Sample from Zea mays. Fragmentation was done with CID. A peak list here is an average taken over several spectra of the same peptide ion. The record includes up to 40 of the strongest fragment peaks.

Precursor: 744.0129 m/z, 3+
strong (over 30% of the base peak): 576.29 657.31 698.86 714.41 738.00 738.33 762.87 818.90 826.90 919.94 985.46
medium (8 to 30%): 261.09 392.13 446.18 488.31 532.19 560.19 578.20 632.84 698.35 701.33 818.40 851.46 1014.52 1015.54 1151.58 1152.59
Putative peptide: EMMWQEMIHYHPEVLTR
Certainty: secure
Also possible: none
Mods: none; Formula: C99H148N26O27S3; Calculated monoisotopic mass: 2229.0169 Da; Explained intensity: 97%; Residues the ladder does not order: E1-M2, P12-E13, V14-R17
Identified fragments: 261.09 -> b2, 392.13 -> b3, 446.18 -> internal-MWQ, 488.31 -> y4, 560.19 -> b4-18, 576.29 -> y9^2, 578.20 -> b4, 632.84 -> y10^2, 657.31 -> y15^3, 698.35 -> y11^2, 698.86 -> y11^2 isotope, 714.41 -> y6, 738.00 -> precursor-18^3, 738.33 -> precursor-17^3, 762.87 -> y12^2, 818.40 -> y13-17^2, 818.90 -> y13-17^2 isotope, 826.90 -> y13^2, 851.46 -> y7, 919.94 -> y14^2, 985.46 -> y15^2, 1014.52 -> y8, 1015.54 -> y8 isotope, 1151.58 -> y9, 1152.59 -> y9 isotope